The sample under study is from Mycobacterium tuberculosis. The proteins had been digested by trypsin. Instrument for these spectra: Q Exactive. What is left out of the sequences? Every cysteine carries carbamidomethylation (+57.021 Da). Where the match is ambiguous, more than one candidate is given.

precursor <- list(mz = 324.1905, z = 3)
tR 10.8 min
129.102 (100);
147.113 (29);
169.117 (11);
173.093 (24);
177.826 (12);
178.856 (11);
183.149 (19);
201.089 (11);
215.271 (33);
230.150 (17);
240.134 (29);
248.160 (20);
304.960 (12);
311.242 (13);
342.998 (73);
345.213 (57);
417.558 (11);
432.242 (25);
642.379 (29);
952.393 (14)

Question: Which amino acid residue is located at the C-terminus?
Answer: K = lysine.

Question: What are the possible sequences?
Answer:
* AEKPISPTK, near certain, 99%

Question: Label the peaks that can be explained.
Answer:
129.102,y1-H2O
345.213,y3
147.113,y1
642.379,y6
432.242,y4
173.093,a2
248.160,y2
230.150,y2-H2O
201.089,b2

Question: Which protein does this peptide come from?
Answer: Hydroxymycolate synthase MmaA4 (mmaA4, Q79FX8), residues 5 to 13.